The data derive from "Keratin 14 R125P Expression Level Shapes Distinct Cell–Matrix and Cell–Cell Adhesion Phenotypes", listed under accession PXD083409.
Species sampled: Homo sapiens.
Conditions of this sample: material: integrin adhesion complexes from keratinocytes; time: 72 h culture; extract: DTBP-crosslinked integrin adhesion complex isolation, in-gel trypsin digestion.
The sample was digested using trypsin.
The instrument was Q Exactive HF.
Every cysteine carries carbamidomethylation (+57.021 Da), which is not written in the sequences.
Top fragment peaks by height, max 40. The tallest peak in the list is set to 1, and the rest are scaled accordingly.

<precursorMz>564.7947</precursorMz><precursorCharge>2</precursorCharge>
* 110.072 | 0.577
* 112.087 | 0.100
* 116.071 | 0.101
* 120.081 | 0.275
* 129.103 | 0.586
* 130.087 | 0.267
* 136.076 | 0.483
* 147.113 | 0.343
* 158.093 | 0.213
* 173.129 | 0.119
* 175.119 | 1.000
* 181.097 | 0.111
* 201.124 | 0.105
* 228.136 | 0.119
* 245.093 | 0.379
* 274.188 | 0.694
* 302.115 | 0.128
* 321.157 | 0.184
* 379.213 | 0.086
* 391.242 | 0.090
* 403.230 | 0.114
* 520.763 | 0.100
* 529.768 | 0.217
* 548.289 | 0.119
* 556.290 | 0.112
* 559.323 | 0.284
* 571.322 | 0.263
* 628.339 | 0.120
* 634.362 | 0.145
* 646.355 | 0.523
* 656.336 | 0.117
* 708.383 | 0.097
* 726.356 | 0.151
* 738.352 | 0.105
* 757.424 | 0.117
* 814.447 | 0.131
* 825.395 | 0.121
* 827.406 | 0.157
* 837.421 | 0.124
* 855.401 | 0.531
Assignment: NGSHVVGSPFK (confidence 0.70)
Assigned peaks: {"110.072": "imm. H", "120.081": "imm. F", "129.103": "y1-H2O", "130.087": "y1-NH3", "147.113": "y1", "556.290": "parent-NH3++", "634.362": "y6", "738.352": "b8"}